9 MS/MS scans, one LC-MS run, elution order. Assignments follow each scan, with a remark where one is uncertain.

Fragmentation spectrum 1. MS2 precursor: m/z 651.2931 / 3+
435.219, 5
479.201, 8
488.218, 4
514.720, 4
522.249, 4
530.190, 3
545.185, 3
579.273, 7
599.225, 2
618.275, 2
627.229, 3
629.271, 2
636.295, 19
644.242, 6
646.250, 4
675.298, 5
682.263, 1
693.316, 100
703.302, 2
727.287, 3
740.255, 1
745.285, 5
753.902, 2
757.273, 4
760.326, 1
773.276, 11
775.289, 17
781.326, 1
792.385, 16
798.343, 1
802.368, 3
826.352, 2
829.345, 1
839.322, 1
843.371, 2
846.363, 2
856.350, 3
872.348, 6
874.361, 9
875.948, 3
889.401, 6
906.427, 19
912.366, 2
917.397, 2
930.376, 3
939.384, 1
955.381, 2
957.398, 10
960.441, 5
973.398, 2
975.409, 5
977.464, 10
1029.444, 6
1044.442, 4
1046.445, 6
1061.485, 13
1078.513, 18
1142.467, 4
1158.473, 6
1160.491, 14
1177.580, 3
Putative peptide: MVGENN[Deamidated]EVTANVGGGSSSNK
Match probability: 0.55
Runners-up: MVGEN[Deamidated]NEVTANVGGGSSSNK (prob. 0.40)
The doubt is over which residue is modified.
Source protein: Chaperone protein ClpC1, chloroplastic (CLPC1, Q9FI56)
Assignments, assuming the first: y4 = 435.22, y5 = 522.25, y6 = 579.27, y7 = 636.30, b6 = 646.25, y8 = 693.32, b7 = 775.29, y9 = 792.39, a8 = 846.36, b8-H2O = 856.35, b8 = 874.36, y10-NH3 = 889.40, y10 = 906.43, b9-H2O = 957.40, y11-NH3 = 960.44, b9 = 975.41, y11 = 977.46, b10 = 1046.45, y12-NH3 = 1061.49, y12 = 1078.51, b11 = 1160.49, y13 = 1177.58

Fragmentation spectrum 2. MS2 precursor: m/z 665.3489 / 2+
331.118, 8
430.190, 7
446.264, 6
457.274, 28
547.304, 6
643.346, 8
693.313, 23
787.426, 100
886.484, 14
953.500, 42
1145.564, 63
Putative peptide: IASGDVPE[Methyl]TIEGK
Match probability: 0.35
Runners-up: -
Assignments: y4 = 446.26, y5 = 547.30, y7 = 787.43, y8 = 886.48, y11 = 1145.56

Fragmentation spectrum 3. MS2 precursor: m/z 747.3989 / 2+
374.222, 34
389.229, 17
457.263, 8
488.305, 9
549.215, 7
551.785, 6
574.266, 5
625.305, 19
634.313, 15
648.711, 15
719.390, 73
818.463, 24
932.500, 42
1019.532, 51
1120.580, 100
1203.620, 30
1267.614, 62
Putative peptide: LIM[Oxidation]TSNVGSSVIEK
Match probability: 0.99
Runners-up: -
Intensity explained: 83% | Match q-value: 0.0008 | Order taken from the database: G8-S10, V11-K14
Assignments: y4 = 488.31, y11-H2O 2+ = 551.79, y12-H2O 2+ = 625.31, y12 2+ = 634.31, y7 = 719.39, y8 = 818.46, y9 = 932.50, y10 = 1019.53, y11 = 1120.58, y12-CH4SO = 1203.62, y12 = 1267.61

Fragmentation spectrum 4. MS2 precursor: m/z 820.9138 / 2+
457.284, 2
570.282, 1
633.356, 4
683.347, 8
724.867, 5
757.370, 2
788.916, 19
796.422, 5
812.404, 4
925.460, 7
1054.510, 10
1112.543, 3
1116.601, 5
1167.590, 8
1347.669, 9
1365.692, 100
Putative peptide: KM[Oxidation]PTLEEYGTNLTK
Match probability: 0.90
Runners-up: -
Intensity explained: 91% | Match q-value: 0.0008 | Order taken from the database: K1-M2, P3-T4, G9-K14
Assignments: y4-H2O = 457.28, y6 = 633.36, y12 2+ = 683.35, parent-CH4SO 2+ = 788.92, y7 = 796.42, parent-NH3 2+ = 812.40, y8 = 925.46, y9 = 1054.51, y10 = 1167.59, y12-H2O = 1347.67, y12 = 1365.69

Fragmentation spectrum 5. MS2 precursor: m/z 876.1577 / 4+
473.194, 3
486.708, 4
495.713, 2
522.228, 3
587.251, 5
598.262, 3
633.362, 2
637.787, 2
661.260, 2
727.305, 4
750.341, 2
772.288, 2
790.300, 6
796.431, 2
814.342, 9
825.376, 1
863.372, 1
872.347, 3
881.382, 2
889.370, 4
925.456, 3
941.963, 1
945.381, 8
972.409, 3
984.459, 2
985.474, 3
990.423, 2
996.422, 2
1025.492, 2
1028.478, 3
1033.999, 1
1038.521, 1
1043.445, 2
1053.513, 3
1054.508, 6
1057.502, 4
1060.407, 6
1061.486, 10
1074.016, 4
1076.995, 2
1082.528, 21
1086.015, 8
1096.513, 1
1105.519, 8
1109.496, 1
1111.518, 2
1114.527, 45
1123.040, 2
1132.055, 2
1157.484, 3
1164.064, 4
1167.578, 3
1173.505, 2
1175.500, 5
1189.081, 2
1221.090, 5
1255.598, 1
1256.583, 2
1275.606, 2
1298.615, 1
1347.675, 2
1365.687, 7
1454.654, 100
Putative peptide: M[Oxidation]VGENNEVTANVGGGSSSNK[Carbamidomethyl]MPTLEEYGTNLTK
Match probability: 0.65
Runners-up: -
Assignments: y6 = 633.36, b6 = 661.26, b7-H2O = 772.29, b7 = 790.30, y7 = 796.43, b8-CH4SO = 825.38, b8-NH3 = 872.35, b8 = 889.37, y8 = 925.46, y16 2+ = 941.96, b9-H2O = 972.41, y17 2+ = 985.47, b9 = 990.42, b10-H2O = 1043.45, y9 = 1054.51, y19 2+ = 1057.50, y20-H2O 2+ = 1077.00, y20 2+ = 1086.02, y21-H2O 2+ = 1105.52, y21 2+ = 1114.53, b11-H2O = 1157.48, y22 2+ = 1164.06, y10 = 1167.58, b11 = 1175.50, y23 2+ = 1221.09, y24 2+ = 1256.58, y25-NH3 2+ = 1298.62, y12-H2O = 1347.68, y12 = 1365.69, b28-H2O 2+ = 1454.65

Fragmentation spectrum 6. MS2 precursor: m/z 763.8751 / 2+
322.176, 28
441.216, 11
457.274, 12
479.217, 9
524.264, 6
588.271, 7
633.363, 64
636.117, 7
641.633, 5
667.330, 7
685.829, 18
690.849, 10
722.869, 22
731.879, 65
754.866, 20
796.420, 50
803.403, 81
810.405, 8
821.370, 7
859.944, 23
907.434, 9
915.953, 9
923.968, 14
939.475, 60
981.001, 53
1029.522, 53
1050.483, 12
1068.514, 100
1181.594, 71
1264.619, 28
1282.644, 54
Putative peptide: M[Oxidation]PTLEE[Methyl]YGTNLTK
Match probability: 0.85
Runners-up: -
Intensity explained: 52% | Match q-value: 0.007 | Order taken from the database: M1-P2, G8-K13
Assignments: b4-H2O = 441.22, y4-H2O = 457.27, b5 = 588.27, y6 = 633.36, b6-CH4SO = 667.33, parent-H2O 2+ = 754.87, y7 = 796.42, y8 = 939.48, y9 = 1068.51, y10 = 1181.59, y11-H2O = 1264.62, y11 = 1282.64

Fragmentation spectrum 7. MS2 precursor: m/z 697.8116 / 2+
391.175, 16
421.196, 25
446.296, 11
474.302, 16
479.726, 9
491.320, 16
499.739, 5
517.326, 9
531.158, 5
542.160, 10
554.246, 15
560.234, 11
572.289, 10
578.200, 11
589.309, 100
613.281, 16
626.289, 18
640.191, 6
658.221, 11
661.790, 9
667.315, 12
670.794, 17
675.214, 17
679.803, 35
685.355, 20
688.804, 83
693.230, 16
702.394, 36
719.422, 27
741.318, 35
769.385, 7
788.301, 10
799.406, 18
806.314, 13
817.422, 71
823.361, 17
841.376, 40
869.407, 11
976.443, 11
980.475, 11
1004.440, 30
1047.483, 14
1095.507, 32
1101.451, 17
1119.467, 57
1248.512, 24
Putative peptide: RIGFDLDYDEK + an aluminium ion in place of three protons (+23.958 Da) (site open)
Match probability: 0.90
Runners-up: -
Assignments: b7 2+ = 421.20, y4 = 554.25, b9 2+ = 560.23, b5 = 589.31, y5-H2O = 675.21, parent-H2O 2+ = 688.80, y5 = 693.23, b6 = 702.39, y6-H2O = 788.30, y6 = 806.31, b7-H2O = 823.36, b7 = 841.38, a8 = 976.44, b8 = 1004.44, b9-H2O = 1101.45, b9 = 1119.47, b10 = 1248.51

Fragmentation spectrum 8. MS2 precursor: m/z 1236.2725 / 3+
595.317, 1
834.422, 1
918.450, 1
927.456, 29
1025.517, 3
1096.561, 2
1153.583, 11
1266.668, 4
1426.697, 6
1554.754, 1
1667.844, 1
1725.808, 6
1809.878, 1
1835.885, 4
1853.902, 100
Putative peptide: not identified

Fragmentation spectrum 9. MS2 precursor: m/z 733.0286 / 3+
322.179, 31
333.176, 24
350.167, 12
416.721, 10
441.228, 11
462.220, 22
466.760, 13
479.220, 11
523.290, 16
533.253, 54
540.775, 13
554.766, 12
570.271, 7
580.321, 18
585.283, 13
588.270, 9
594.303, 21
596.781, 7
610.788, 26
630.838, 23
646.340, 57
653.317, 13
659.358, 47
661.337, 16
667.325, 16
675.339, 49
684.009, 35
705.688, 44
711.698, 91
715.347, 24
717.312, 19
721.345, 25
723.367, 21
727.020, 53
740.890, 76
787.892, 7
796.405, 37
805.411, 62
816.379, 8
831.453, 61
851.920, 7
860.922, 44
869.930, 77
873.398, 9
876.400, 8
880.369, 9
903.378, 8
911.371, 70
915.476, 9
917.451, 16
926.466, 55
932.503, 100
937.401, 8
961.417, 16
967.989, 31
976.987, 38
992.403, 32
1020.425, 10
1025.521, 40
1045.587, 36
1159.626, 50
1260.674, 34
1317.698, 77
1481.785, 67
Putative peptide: M[Oxidation]PTLEEYGTNLTK[Carbamidomethyl]LAEEGK
Match probability: 0.90
Runners-up: -
Intensity explained: 69% | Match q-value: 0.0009 | Order taken from the database: E17-K19
Assignments: y3 = 333.18, y4 = 462.22, y8 2+ = 466.76, y9 2+ = 523.29, y5 = 533.25, b5-H2O = 570.27, y10 2+ = 580.32, b5 = 588.27, y11 2+ = 630.84, y6 = 646.34, b6-CH4SO = 653.32, y12 2+ = 659.36, parent-CH4SO 3+ = 711.70, b6 = 717.31, parent-H2O 3+ = 727.02, y13 2+ = 740.89, y14-H2O 2+ = 796.41, y14 2+ = 805.41, b7-CH4SO = 816.38, y7 = 831.45, y15-H2O 2+ = 860.92, y15 2+ = 869.93, b8-CH4SO = 873.40, b7 = 880.37, y8-NH3 = 915.48, y16-H2O 2+ = 917.45, y16 2+ = 926.47, y8 = 932.50, b8 = 937.40, y17-H2O 2+ = 967.99, y17 2+ = 976.99, b9-H2O = 1020.43, y18 2+ = 1025.52, y9 = 1045.59, y10 = 1159.63, y11 = 1260.67, y12 = 1317.70

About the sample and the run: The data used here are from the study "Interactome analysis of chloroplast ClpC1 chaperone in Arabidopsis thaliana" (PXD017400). This one is from Arabidopsis thaliana. Proteins were proteolysed with trypsin. The spectra were recorded on Q Exactive.